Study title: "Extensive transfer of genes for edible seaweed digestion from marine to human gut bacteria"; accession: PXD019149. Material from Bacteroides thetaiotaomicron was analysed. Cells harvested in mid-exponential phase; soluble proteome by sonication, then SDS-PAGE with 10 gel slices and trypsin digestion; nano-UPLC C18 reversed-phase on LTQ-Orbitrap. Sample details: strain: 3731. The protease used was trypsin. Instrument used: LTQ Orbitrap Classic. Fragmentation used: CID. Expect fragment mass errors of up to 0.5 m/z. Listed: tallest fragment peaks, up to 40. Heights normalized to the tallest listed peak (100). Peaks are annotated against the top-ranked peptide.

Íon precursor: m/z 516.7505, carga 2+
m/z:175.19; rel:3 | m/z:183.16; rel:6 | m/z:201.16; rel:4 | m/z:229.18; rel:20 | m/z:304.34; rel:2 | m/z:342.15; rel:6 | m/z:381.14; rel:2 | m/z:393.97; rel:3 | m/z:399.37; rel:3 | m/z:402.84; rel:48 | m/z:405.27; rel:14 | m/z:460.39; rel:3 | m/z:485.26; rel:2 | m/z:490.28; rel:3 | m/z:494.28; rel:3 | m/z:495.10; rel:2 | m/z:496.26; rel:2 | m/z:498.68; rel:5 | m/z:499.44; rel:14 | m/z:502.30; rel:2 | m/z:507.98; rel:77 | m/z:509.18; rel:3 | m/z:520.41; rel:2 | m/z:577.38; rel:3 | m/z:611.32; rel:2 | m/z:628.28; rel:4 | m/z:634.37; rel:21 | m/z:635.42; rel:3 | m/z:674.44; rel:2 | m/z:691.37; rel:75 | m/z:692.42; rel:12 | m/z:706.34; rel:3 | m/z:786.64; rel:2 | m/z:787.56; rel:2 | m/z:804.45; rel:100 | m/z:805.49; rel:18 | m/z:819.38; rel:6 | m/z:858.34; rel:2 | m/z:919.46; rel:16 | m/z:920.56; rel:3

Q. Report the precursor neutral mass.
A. Using (m/z − 1.00728) × 2, the mass is 1031.486 Da.

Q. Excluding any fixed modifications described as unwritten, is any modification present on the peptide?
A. None to report.

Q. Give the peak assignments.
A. 175.19 [y1], 201.16 [a2], 229.18 [b2], 304.34 [y2], 342.15 [b3], 399.37 [b4], 402.84 [y7 2+], 405.27 [y3], 460.39 [y8 2+], 496.26 [b5-NH3], 502.30 [y4-H2O], 507.98 [precursor-H2O 2+], 611.32 [b6-NH3], 628.28 [b6], 634.37 [y5], 635.42 [y5 M+1], 691.37 [y6], 692.42 [y6 M+1], 804.45 [y7], 805.49 [y7 M+1], 858.34 [b8], 919.46 [y8], 920.56 [y8 M+1]

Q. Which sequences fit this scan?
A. {"IDLGNDTER": "99%"}

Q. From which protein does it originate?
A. PorT family protein (BatF92_23910, A0A139KJU6), residues 122 to 130.

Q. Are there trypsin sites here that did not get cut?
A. Missed cleavages: none.